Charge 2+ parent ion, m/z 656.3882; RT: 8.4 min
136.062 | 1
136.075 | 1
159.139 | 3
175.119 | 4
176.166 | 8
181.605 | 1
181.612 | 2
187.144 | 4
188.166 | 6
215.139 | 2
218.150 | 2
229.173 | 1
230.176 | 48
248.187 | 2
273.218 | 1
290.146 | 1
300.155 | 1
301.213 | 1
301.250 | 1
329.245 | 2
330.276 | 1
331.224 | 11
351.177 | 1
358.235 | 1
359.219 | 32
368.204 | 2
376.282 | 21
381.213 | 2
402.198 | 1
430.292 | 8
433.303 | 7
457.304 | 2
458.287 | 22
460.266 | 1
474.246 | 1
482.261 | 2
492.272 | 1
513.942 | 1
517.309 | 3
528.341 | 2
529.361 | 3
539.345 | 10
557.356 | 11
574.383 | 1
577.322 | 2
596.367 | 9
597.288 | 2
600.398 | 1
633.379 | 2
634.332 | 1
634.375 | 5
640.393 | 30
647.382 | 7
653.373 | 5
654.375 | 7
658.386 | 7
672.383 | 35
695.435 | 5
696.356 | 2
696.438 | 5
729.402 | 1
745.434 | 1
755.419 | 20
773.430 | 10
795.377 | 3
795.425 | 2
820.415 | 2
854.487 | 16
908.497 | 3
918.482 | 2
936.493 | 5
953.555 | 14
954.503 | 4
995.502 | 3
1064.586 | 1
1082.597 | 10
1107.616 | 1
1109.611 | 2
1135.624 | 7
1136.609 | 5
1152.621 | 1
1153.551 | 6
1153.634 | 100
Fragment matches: 376.282: y1 | 539.345: y2 | 640.393: y3 | 755.419: y4 | 854.487: y5 | 953.555: y6 | 359.219: b1 | 458.287: b2 | 557.356: b3 | 672.383: b4 | 773.430: b5 | 936.493: b6 | 654.375: b4-H2O | 918.482: b6-H2O | 331.224: a1 | 430.292: a2 | 529.361: a3 | 745.434: a5 | 908.497: a6 | 647.382: precursor-H2O++ | 136.075: immonium Y
Proposed peptide: [TMT6plex]-EVVDTYK[TMT6plex] [99%]
Modified residues: a TMT 6/10/11-plex tag on the N-terminus and a TMT 6/10/11-plex tag on K7
Chemical formula: C54[13C]8H100N10[15N]2O18
Matched intensity: 46%
From protein: Uncharacterized sulfatase YdeN (ydeN, P77318)
Species: Escherichia coli
Precursor neutral mass: 1310.762 Da
Residues whose order the peaks leave open: none

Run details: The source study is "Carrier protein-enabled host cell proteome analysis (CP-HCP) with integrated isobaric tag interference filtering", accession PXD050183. The sample is from Escherichia coli. Recorded for this sample: strain: DH5-alpha; material: cell lysate digest; medium: LB broth. Enzyme used for proteolysis: trypsin. These are HCD spectra acquired on Orbitrap Fusion.